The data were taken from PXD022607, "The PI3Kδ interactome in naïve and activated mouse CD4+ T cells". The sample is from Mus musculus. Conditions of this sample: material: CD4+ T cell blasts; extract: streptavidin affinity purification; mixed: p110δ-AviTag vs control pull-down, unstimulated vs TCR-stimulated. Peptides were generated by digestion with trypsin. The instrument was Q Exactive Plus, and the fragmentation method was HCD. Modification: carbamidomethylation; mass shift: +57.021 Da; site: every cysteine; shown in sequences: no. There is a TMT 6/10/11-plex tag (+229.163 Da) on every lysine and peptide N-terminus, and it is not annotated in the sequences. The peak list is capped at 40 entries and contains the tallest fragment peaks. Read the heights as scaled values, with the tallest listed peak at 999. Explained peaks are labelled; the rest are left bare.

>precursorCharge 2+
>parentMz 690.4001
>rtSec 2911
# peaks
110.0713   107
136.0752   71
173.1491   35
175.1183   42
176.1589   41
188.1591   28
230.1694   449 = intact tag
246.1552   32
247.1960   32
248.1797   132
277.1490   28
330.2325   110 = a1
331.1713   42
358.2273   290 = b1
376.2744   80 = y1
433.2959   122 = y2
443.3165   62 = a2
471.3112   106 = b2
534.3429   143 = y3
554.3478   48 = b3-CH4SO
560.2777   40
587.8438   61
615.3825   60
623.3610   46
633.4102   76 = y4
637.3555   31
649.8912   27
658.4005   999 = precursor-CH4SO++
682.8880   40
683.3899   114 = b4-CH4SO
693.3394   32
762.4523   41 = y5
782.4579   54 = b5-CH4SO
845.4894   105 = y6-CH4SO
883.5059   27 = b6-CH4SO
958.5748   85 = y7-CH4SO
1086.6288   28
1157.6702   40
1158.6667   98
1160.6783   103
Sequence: QLM[+15.9949]EVTGK (near certain)
Modified residues: oxidation on M3 | Monoisotopic mass: 1378.7896 Da | Precursor error: -2.8 ppm | Share of listed intensity explained: 71% | Backbone bonds with an ion: 7 of 7 | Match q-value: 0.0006 | Protein match: Ubiquitin-associated protein 2 (Ubap2, Q91VX2) | Location: 59-66 | Precursor neutral mass: 1378.786 Da | Order not fixed by the main ion series: none